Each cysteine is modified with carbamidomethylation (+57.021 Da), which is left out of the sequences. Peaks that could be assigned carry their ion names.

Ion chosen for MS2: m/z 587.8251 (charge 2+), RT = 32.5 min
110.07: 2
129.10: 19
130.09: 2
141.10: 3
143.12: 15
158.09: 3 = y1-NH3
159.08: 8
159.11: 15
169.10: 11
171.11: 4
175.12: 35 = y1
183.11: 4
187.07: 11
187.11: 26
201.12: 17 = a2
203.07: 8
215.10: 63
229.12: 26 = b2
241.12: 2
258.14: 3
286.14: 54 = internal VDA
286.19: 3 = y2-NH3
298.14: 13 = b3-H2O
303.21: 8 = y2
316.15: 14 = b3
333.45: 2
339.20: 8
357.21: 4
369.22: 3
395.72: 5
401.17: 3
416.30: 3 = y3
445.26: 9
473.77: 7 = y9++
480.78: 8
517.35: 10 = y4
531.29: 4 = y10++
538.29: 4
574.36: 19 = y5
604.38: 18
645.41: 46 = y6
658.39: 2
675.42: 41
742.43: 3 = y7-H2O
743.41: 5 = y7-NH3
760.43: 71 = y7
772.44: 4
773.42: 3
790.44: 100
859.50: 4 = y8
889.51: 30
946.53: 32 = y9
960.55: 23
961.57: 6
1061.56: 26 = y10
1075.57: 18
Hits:
1. IDSVDAGTIKR (very high, 99%)
Explained intensity: 45% | Bond coverage: 10 of 10 | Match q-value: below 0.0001 | From protein: mitochondrial processing peptidase (A0A3Q7GGP4) | Location: 507-517

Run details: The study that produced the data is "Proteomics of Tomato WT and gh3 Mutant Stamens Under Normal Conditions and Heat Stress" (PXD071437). The sample was obtained from Solanum lycopersicum. Conditions of this sample: strain: Micro-Tom; material: stamens from 10 mm floral buds. The digesting enzyme was trypsin. These spectra were measured on Q Exactive.